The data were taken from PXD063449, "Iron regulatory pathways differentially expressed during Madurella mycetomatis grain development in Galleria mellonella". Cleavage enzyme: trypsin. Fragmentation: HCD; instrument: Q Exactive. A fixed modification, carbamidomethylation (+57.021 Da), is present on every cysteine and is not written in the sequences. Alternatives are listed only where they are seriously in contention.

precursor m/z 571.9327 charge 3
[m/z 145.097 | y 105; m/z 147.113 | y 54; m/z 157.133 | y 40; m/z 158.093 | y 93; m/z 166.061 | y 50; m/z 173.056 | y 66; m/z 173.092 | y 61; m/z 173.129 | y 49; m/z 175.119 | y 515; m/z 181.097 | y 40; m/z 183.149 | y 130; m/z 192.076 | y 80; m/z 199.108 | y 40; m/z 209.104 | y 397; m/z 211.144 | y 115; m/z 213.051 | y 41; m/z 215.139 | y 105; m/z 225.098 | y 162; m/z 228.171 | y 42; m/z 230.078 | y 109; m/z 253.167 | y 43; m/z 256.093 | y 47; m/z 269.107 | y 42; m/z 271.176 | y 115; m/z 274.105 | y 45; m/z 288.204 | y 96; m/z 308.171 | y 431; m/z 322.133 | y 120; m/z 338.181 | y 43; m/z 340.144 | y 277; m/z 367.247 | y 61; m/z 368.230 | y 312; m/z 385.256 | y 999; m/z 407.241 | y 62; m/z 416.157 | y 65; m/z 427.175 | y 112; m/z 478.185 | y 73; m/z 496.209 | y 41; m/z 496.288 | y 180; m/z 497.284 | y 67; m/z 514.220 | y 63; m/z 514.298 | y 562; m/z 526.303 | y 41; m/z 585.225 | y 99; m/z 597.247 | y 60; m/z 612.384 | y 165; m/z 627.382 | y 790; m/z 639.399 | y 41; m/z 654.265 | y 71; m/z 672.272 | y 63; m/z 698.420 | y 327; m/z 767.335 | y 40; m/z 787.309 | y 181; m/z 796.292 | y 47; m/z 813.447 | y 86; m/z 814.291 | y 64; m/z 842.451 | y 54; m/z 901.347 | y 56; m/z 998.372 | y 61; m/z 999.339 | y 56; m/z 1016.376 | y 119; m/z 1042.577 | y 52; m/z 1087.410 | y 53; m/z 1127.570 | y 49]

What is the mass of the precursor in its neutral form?
Neutral mass = 3 × (m/z − 1.00728) = 1712.776 Da.

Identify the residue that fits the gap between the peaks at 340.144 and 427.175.
Subtraction gives 87.031, which matches the residue mass of serine (S) (87.032).

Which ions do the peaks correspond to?
175.119 [y_1 +R] | 288.204 [y_2 +L] | 385.256 [y_3 +P] | 514.298 [y_4 +E] | 627.382 [y_5 +L] | 698.420 [y_6 +A] | 813.447 [y_7 +D] | 340.144 [b_3 +AMH] | 427.175 [b_4 +S] | 672.272 [b_7 +STG] | 787.309 [b_8 +D] | 901.347 [b_9 +N] | 1016.376 [b_10 +D] | 1087.410 [b_11 +A] | 158.093 [y_1-NH3] | 271.176 [y_2-NH3] | 367.247 [y_3-H2O] | 368.230 [y_3-NH3] | 496.288 [y_4-H2O] | 322.133 [b_3-H2O] | 597.247 [b_6-H2O] | 654.265 [b_7-H2O] | 998.372 [b_10-H2O] | 999.339 [b_10-NH3] | 173.056 [internal GD] | 183.149 [internal PL-CO] | 211.144 [internal PL] | 225.098 [internal HS] | 230.078 [internal DN] | 256.093 [internal TGD-H2O] | 269.107 [internal MH] | 274.105 [internal TGD]

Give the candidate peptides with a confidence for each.
AMHSSTGDNDALEPLR
Estimated probability: 0.98

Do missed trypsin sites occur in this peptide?
No, none.

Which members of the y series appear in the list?
y1, y2, y3, y4, y5, y6 and y7.

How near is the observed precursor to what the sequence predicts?
The expected m/z is 571.9335, making the error -1.5 ppm.